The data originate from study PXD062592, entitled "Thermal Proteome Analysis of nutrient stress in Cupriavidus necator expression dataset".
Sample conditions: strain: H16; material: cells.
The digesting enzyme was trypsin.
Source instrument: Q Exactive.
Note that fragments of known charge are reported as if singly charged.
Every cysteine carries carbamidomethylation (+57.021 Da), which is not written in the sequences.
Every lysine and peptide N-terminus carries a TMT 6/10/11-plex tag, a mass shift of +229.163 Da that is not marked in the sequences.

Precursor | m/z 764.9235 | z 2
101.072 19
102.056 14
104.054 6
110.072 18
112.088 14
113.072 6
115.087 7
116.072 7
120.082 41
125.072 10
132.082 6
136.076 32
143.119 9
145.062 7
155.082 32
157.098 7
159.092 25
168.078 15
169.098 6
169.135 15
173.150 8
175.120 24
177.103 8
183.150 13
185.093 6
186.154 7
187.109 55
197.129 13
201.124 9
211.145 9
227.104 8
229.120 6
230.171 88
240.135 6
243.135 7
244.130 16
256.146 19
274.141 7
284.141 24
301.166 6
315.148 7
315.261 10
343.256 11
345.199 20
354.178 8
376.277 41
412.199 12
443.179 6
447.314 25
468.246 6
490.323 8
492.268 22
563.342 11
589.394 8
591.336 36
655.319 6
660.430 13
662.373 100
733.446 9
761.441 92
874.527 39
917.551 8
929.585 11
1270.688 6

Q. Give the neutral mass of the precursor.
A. Subtract 1.00728 from the m/z and multiply the result by 2: 1527.832 Da.

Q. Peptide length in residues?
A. 12 residues.

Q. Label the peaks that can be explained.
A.
y2 187.11
y3 244.13
y6 655.32
b1 345.20
b2 492.27
b3 591.34
b4 662.37
b5 761.44
b6 874.53
y2-H2O 169.10
y4-H2O 354.18
a3 563.34
a5 733.45
internal-GP 155.08
internal-LP-CO 183.15
internal-LP 211.15
internal-PW-CO 256.15
internal-PW 284.14
internal-WQ 315.15
internal-PWQ 412.20
immonium Q 101.07
immonium F 120.08
immonium W 159.09
intact tag 230.17

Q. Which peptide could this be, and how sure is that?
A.
  DFVAVLPWQGPA [99%]

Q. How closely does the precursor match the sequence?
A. Calc. m/z 764.9217, error +2.3 ppm.